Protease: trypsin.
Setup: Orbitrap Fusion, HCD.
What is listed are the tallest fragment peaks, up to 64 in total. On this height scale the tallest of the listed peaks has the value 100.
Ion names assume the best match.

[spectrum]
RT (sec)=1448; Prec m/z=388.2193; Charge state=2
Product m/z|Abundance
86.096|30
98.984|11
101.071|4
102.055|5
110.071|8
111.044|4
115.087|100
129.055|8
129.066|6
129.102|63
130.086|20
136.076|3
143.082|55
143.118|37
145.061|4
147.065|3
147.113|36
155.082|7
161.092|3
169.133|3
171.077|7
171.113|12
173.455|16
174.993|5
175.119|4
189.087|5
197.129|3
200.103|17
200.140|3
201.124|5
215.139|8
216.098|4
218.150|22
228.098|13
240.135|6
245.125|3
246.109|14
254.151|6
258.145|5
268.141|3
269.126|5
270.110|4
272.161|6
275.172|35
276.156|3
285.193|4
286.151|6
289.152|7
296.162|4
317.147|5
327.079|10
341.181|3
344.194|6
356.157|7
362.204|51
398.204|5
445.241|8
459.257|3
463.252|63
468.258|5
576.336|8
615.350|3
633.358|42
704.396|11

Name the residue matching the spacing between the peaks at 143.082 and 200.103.
The gap is 57.021, which matches glycine (G), residue mass 57.021.

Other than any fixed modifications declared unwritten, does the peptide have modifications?
No.

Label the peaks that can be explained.
y(1) +K = 147.113, y(2) +A = 218.150, y(3) +G = 275.172, y(4) +S = 362.204, y(5) +T = 463.252, y(6) +I = 576.336, y(7) +G = 633.358, y(8) +A = 704.396, b(2) +AA = 143.082, b(3) +G = 200.103, y(1)-H2O = 129.102, y(1)-NH3 = 130.086, y(2)-H2O = 200.140, y(2)-NH3 = 201.124, y(3)-NH3 = 258.145, y(4)-H2O = 344.194, y(5)-H2O = 445.241, y(7)-H2O = 615.350, a(2) = 115.087, internal-AG-CO = 101.071, internal-AG = 129.066, internal-GI-CO = 143.118, internal-SG = 145.061, internal-TS-CO = 161.092, internal-TS-H2O = 171.077, internal-GI = 171.113, internal-TS = 189.087, internal-IT-H2O = 197.129, internal-IT = 215.139, internal-SGA = 216.098, internal-TSG-H2O = 228.098, internal-TSG = 246.109, internal-GIT-H2O = 254.151, internal-GIT = 272.161, internal-TSGA = 317.147, imm. L/I = 86.096

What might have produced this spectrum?
AAGITSGAK
Match confidence: secure, 99%
Runners-up: -

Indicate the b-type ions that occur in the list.
b2 and b3.

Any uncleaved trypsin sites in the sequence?
There are none.

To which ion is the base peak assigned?
The peak at m/z 115.087 belongs to a(2), i.e. the first 2 residues (AA), charge 1+, minus CO.

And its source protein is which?
Large ribosomal subunit protein uL11 (rplK, Q8RHI2), residues 82 to 90.